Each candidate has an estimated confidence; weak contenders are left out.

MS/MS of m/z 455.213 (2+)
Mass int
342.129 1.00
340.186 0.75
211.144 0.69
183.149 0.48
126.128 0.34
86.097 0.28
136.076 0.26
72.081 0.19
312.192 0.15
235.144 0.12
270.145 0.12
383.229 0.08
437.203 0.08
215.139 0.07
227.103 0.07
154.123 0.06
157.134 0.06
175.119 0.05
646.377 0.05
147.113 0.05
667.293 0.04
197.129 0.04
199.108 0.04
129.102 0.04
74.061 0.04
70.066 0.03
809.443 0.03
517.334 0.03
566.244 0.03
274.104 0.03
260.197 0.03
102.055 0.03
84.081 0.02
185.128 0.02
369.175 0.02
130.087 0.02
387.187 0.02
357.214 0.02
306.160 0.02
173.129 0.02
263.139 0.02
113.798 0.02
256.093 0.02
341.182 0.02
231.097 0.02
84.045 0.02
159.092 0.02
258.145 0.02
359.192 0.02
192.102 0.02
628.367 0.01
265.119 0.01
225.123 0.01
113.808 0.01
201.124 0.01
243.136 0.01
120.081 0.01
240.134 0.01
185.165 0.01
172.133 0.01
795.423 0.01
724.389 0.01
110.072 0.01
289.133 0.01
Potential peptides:
1) ELTEMMR (strong)
Modifications: none
Theoretical neutral mass: 908.4096 Da
Matched intensity: 12%
Bond coverage: 5 of 6
Measured neutral mass: 908.411 Da
Residues the ladder does not order: E1-L2
Fragment annotation: 74.061 -> imm. T | 84.045 -> imm. E-H2O | 86.097 -> imm. L/I | 102.055 -> a(1) | 175.119 -> y(1) | 215.139 -> a(2) | 225.123 -> b(2)-H2O | 243.136 -> b(2) | 289.133 -> y(2)-NH3 | 306.160 -> y(2) | 437.203 -> y(3) | 566.244 -> y(4) | 667.293 -> y(5)

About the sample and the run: Species in the dataset: Caenorhabditis elegans and Homo sapiens. Peptides were produced with trypsin as the protease. Note that the data were acquired on Q Exactive HF with HCD fragmentation.